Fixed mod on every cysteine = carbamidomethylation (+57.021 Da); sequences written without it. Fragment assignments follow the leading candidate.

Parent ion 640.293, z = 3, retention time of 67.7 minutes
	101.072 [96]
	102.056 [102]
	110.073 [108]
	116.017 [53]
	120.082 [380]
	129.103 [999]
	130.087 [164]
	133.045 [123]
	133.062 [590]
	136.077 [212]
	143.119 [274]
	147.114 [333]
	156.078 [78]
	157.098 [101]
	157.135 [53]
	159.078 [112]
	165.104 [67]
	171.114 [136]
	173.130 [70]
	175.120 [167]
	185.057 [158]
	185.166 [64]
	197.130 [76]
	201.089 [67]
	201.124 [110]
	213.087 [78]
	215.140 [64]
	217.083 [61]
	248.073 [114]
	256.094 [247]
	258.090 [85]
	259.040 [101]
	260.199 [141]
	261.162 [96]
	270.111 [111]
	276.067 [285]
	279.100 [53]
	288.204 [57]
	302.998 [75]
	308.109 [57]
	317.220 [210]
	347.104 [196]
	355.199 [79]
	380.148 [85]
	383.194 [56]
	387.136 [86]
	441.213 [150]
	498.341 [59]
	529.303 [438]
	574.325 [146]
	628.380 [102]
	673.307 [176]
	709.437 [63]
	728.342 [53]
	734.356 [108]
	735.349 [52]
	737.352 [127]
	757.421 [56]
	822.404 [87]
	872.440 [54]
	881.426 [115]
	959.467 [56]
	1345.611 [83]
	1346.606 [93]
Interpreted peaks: 147.11 y1 +K | 260.20 y2 +I | 317.22 y3 +G | 529.30 y5 +PD | 628.38 y6 +V | 757.42 y7 +E | 872.44 y8 +D | 959.47 y9 +S | 1345.61 y12 +PCQ[+0.9840] | 673.31 y12^2+ | 737.35 y13^2+ +K | 822.40 y15^2+ +AV | 276.07 b2 +DC | 347.10 b3 +A | 129.10 y1-H2O | 130.09 y1-NH3 | 728.34 y13-H2O^2+ | 248.07 a2 | 270.11 int(PDG) | 383.19 int(PDGI) | 387.14 int(PCQ[+0.9840]) | 102.06 Imm-E | 133.05 Imm-C(cam) | 1346.61 y12 isotope
Putative peptide: DCAVKPCQ[+0.9840]SDEVPDGIK
Conf.: confident, 99%
Calculated mass: 1917.8448 Da
Matched intensity: 47%
Bond coverage: 12 of 16
Organism: Homo sapiens
Observed mass: 1917.857 Da
Stretches of unproven order: D1-C2, P6-Q8, P13-D14

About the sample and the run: Sample: Homo sapiens. The sample: method: Q Exactive, LC-MS/MS. Protein digestion was performed with trypsin. The spectra were recorded with HCD fragmentation.